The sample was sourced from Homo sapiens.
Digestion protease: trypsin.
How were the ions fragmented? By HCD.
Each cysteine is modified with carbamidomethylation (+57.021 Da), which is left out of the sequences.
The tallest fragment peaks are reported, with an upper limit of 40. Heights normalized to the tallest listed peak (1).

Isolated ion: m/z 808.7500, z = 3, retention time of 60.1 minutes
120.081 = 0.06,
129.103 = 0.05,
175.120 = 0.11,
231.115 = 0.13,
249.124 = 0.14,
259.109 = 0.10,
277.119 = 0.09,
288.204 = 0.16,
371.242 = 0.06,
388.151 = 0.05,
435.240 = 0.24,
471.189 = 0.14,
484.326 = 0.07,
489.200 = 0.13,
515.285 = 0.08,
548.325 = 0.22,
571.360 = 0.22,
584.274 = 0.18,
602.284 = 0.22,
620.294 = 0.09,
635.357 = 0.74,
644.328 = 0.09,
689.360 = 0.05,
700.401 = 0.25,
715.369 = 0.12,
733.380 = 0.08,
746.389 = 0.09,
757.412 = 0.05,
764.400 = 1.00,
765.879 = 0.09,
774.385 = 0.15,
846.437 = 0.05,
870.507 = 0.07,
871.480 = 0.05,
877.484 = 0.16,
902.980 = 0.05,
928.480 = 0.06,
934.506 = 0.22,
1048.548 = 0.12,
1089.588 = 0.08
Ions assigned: F immonium at 120.081; y1 at 175.120; a2 at 249.124; b2-H2O at 259.109; b2 at 277.119; y2 at 288.204; y3-CH4SO at 371.242; b3-H2O at 388.151; y3 at 435.240; y4-CH4SO at 484.326; b4-H2O at 489.200; y4 at 548.325; y5-CH4SO at 571.360; b5-H2O at 602.284; b5 at 620.294; y5 at 635.357; y6-CH4SO at 700.401; b6-H2O at 715.369; b6 at 733.380; y6-H2O at 746.389; y6 at 764.400; b14-NH3++ at 765.879; b14++ at 774.385; y15++ at 846.437; y8-CH4SO at 870.507; y7 at 877.484; y16++ at 902.980; y8 at 934.506; y9 at 1048.548; b9 at 1089.588
Candidate: EFETLIKDLSAENGLESLM[+15.9949]LR
Match confidence: firm
Modifications: oxidation on M19
Error: +1.1 ppm
Protein match: Carboxypeptidase D (CPD, O75976)
Protein's organism: Homo sapiens
Neutral mass: 2423.228 Da
Residues whose order the peaks leave open: E1-F2, E3-L5, K7-L9, S10-E12